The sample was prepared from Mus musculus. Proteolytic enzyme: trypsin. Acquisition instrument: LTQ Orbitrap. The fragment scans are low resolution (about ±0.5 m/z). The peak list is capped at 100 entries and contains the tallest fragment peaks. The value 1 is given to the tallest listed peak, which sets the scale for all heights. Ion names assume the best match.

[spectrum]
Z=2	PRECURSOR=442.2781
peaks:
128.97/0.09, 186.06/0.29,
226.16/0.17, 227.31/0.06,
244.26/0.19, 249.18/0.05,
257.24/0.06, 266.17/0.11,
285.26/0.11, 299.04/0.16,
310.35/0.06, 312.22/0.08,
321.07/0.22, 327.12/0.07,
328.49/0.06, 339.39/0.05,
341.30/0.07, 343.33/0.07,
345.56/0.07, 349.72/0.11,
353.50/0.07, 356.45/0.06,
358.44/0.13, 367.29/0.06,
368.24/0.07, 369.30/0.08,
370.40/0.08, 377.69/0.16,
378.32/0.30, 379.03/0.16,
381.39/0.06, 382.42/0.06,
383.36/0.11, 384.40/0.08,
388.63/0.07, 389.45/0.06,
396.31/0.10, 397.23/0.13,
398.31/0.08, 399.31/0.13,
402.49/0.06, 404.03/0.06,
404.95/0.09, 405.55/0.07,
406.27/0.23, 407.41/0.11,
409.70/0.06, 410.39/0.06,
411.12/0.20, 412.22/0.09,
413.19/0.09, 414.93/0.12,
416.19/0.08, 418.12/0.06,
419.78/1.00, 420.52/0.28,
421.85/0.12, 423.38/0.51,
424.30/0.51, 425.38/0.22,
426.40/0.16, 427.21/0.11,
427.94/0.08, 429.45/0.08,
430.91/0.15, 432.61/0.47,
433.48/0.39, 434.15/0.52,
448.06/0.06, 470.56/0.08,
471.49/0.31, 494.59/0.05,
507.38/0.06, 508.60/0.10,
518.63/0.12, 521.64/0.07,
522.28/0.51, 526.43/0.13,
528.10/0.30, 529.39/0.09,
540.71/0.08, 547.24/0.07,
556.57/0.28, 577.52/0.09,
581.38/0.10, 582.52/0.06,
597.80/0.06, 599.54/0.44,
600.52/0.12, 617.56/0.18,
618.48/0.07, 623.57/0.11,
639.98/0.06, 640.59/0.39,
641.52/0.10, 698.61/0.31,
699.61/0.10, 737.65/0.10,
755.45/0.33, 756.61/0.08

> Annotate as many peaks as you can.
b2 (186.06), y2 (244.26), a3 (257.24), b3 (285.26), y3 (358.44), y7 2+ (378.32), b4-NH3 (396.31), b4 (413.19), y4 (471.49), b5 (526.43), y5 (599.54), y5 iso1 (600.52), b6-NH3 (623.57), b6 (640.59), b6 iso1 (641.52), y6 (698.61), y6 iso1 (699.61), b7 (737.65), y7 (755.45), y7 iso1 (756.61)

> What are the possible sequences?
[Carbamidomethyl]-AGVKINPK, probability 85%

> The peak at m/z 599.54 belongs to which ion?
The identity of the m/z 599.54 peak is y5: the last 5 residues (KINPK), charge 1+.

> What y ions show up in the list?
y2, y3, y4, y5, y6 and y7.